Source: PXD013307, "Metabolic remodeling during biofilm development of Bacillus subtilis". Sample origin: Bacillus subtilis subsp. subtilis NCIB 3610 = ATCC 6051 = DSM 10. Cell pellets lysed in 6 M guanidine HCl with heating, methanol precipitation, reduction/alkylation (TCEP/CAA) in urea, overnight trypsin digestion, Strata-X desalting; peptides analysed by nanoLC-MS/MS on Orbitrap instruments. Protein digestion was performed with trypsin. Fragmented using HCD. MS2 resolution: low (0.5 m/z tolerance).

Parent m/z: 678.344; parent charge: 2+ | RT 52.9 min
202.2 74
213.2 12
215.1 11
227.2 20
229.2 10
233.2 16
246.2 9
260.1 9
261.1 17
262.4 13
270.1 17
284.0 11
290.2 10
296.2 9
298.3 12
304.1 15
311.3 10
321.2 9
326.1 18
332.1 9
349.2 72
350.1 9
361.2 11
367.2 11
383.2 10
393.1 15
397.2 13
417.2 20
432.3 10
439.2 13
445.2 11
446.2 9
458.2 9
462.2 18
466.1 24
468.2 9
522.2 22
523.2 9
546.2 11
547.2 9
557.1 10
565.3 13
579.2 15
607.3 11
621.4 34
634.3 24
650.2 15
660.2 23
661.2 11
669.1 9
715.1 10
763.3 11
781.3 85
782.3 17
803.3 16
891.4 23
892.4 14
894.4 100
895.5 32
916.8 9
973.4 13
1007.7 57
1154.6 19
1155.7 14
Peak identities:
b2: 202.2
y2-17: 229.2
y2: 246.2
y5(2+): 311.3
a3: 321.2
b3-17: 332.1
b3: 349.2
b3 isotope: 350.1
y3: 393.1
b4-17: 445.2
b4: 462.2
y4: 522.2
y4 isotope: 523.2
y5: 621.4
y6: 781.3
y6 isotope: 782.3
y7: 894.4
y7 isotope: 895.5
y8: 1007.7
y9: 1154.6
y9 isotope: 1155.7
Top candidate: SNFLLC[Carbamidomethyl]VEFAR (99%)
Chemical formula: C61H94N16O17S
From protein: Uncharacterized oxidoreductase YjdA (yjdA, O31642)
Position in protein: 121-131
Order not shown by the fragments: S1-N2, A10-R11